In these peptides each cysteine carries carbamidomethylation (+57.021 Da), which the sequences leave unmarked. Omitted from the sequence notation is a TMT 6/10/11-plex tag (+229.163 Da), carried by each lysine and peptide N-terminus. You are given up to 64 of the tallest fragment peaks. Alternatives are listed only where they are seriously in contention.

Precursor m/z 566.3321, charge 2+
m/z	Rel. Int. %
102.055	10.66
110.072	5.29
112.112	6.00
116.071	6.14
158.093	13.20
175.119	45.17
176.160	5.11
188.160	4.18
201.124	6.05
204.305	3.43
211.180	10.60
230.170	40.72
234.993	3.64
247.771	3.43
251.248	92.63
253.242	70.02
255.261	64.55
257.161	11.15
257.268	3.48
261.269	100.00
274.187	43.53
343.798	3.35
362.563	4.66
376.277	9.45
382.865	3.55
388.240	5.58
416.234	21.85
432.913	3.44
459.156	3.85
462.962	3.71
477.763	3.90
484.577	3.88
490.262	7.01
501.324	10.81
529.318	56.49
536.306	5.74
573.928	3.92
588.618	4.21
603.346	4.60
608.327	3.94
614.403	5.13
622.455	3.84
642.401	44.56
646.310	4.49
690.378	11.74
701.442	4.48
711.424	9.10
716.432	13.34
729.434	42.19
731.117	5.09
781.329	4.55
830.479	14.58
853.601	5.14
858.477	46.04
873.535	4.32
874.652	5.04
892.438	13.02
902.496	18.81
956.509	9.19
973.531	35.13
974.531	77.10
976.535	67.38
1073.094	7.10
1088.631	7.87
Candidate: GELLSEVR (99%)
Mods: only the fixed ones | Calculated mass: 1130.6498 Da | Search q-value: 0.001 | Organism: Mytilus galloprovincialis | Neutral mass: 1130.650 Da | Order not fixed by the main ion series: G1-E2
Ions assigned: {"102.06": "imm(E)", "158.09": "y1-NH3", "175.12": "y1", "230.17": "intact tag", "257.16": "y2-NH3", "274.19": "y2", "388.24": "a2", "416.23": "b2", "490.26": "y4", "501.32": "a3", "529.32": "b3", "603.35": "y5", "614.40": "a4", "642.40": "b4", "701.44": "a5", "711.42": "b5-H2O", "716.43": "y6", "729.43": "b5", "830.48": "a6", "858.48": "b6"}

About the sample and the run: Sample from Mytilus galloprovincialis. Conditions of this sample: run type: fraction series; material: gills; mixed conditions: control, solvent control (acetone) and TDCPP 10 µg/L at 7 and 28 days; extract: high pH reversed-phase peptide fraction; fraction: fraction 3. Enzyme used for proteolysis: trypsin. The mass spectrometer used for acquisition was LTQ Orbitrap Elite.